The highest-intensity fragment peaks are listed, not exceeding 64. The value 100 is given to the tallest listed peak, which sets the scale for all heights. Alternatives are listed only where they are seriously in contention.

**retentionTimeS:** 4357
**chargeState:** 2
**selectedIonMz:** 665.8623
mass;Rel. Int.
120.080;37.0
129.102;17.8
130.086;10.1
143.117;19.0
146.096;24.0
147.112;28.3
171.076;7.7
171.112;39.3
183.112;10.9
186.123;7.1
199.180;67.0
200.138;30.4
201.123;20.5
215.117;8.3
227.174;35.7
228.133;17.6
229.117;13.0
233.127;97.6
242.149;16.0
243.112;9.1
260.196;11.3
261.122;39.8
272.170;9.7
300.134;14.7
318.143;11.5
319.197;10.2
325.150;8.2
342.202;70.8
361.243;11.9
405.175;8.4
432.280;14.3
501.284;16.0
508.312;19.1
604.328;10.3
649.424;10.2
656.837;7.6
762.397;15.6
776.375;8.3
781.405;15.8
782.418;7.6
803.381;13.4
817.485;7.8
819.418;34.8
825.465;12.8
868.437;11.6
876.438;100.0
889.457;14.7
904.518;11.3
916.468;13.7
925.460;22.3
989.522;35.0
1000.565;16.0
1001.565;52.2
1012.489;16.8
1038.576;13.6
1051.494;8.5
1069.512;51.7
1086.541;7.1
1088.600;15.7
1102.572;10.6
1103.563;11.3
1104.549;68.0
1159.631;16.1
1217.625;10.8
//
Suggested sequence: ILDLGGGTGDLTAK
Confidence: almost certain, 99%
Runners-up: none close
Modified residues: none | Molecular formula: C57H99N15O21 | Monoisotopic mass: 1329.7140 Da | Precursor error: -3.0 ppm | Explained intensity: 43% | Cleavages seen: 10 of 13 | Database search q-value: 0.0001 | Protein's organism: Vibrio cholerae | Neutral mass: 1329.710 Da
Marked peaks: {"y1-H2O": 129.102, "y1-NH3": 130.086, "y1": 147.112, "a2": 199.180, "y2-H2O": 200.138, "y2-NH3": 201.123, "b2": 227.174, "internal LGG": 228.133, "y3": 319.197, "b3": 342.202, "y4": 432.280, "y6": 604.328, "y8": 762.397, "y9": 819.418, "y10": 876.438, "y11": 989.522, "y12-H2O": 1086.541, "y12": 1104.549, "y13": 1217.625}

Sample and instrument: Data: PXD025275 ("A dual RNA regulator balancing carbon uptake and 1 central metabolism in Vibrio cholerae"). organism=Vibrio cholerae O1 biovar El Tor str. N16961. The sample: material: cell lysate immunoprecipitate; genotype: wild type with empty vector control; treatment: anti-FLAG pull-down; medium: LB; time: mid-log phase. Enzyme used for proteolysis: trypsin. The instrument was Q Exactive Plus, and the fragmentation method was HCD.